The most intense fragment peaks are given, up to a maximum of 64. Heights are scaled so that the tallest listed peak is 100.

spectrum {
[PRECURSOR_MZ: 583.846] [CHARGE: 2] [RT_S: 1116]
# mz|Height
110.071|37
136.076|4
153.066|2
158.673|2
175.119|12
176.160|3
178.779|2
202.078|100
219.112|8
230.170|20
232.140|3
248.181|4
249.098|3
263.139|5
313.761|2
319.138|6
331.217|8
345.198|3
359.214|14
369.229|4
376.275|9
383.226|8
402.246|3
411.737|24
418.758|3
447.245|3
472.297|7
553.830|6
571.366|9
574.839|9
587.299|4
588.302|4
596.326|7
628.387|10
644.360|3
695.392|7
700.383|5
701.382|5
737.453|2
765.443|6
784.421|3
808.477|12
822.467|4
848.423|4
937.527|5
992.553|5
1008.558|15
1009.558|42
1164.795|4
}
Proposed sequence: [+229.1629]-ELVGHGLGR (secure, 99%)
Mods: a TMT 6/10/11-plex tag on the N-terminus | Elemental formula: C48[13C]4H88N15[15N]O14 | Matched intensity: 43% | Bonds covered: 8 of 8 | Source protein: Methionine aminopeptidase (map, A0A1Z3VZG4) | Precursor neutral mass: 1165.677 Da
Ion assignments: 110.071 immonium H | 175.119 y1 | 230.170 intact tag | 232.140 y2 | 331.217 a1 | 359.214 b1 | 383.226 b5^2 | 402.246 y4 | 411.737 b6^2 | 472.297 b2 | 571.366 b3 | 574.839 parent-H2O^2 | 596.326 y6 | 628.387 b4 | 695.392 y7 | 737.453 a5 | 765.443 b5 | 808.477 y8 | 822.467 b6

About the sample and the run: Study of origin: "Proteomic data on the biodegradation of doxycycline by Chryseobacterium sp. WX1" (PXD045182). The origin of the sample is Chryseobacterium sp. P567. The sample: strain: WX1; material: cells; time: 24 h; medium: doxycycline degradation medium. Proteins were digested with trypsin. MS instrument: Orbitrap Exploris 480 | fragmentation: HCD.